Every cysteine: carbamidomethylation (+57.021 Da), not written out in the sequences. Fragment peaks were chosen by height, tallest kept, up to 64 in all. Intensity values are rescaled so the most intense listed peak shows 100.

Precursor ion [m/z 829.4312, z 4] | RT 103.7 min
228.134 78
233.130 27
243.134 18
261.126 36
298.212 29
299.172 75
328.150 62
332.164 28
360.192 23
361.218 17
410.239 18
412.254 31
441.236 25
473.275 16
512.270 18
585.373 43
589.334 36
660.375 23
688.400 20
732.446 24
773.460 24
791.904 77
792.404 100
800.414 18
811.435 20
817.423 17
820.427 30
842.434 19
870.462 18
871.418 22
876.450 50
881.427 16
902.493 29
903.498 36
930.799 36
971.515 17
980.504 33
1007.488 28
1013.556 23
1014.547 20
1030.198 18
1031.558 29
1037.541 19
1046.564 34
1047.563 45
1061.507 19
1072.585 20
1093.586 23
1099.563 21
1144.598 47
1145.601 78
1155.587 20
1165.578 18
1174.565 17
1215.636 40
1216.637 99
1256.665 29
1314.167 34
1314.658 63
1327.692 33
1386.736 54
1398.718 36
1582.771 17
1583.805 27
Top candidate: VQALIYPALQALDTNVPSQQEGSHFPVLTR, carrying a sodium ion in place of a proton (+21.982 Da) at an undetermined site 40%
Neutral mass: 3313.696 Da
Matched peaks: {"b2": 228.134, "int ALI": 298.212, "b3": 299.172, "int YPA": 332.164, "int PALQ": 410.239, "b4": 412.254, "y5": 585.373, "b6": 688.400, "y6": 732.446, "y14++": 791.904, "y14++ isotope": 792.404, "y22+++": 820.427, "y24+++": 876.450, "y25+++": 930.799, "y9": 1013.556, "y24++": 1314.167, "y24++ isotope": 1314.658, "y12": 1398.718}

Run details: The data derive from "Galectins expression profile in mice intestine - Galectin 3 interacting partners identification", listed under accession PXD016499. Organism(s): Mus musculus. Sample details: strain: C57BL/6; material: jejunum enterocytes. Enzymatic digestion was performed using trypsin. Frag. method: HCD.